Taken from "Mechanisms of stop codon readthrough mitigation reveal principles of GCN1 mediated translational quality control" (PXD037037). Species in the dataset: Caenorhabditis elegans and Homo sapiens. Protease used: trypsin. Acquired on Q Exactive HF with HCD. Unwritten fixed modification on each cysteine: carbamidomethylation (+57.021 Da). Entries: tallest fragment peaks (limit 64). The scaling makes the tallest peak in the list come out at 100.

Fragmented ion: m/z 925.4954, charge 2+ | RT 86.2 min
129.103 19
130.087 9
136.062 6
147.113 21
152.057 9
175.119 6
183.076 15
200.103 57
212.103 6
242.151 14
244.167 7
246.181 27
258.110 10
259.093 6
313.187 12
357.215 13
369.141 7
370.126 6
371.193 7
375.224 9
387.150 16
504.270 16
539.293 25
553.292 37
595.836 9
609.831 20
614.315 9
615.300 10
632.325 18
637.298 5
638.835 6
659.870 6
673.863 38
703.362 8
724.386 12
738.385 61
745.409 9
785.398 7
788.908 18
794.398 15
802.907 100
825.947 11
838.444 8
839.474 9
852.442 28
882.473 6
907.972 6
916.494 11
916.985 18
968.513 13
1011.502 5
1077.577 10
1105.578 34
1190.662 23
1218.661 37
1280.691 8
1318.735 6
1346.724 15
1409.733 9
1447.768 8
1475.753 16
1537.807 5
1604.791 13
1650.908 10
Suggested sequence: AQLQELREHIQEEVK (confident, 99%)
Modifications: none
Elemental formula: C79H132N24O27
Error: +3.7 ppm
Intensity explained: 84%
Protein match: ATPase inhibitor mai-2, mitochondrial (mai-2, O44441)
Taxon: Caenorhabditis elegans
Neutral mass: 1848.976 Da
Order not shown by the fragments: A1-Q2, L6-R7
Assignments:
129.103  y1-H2O
130.087  y1-NH3
147.113  y1
183.076  b2-NH3
200.103  b2
242.151  int. QL
246.181  y2
258.110  int. QE
259.093  int. EE
313.187  b3
357.215  y3-H2O
369.141  int. QEE-H2O
371.193  int. LQE
375.224  y3
387.150  int. QEE
504.270  y4
553.292  b9(2+)
609.831  b10(2+)
614.315  y5-H2O
615.300  y5-NH3
632.325  y5
673.863  b11(2+)
738.385  b12(2+)
745.409  y6
794.398  b13-NH3(2+)
802.907  b13(2+)
825.947  y13(2+)
839.474  b7
852.442  b14(2+)
882.473  y7
916.494  p-H2O(2+)
916.985  p-NH3(2+)
968.513  b8
1011.502  y8
1077.577  a9
1105.578  b9
1190.662  a10
1218.661  b10
1280.691  y10
1346.724  b11
1409.733  y11
1447.768  a12
1475.753  b12
1537.807  y12
1604.791  b13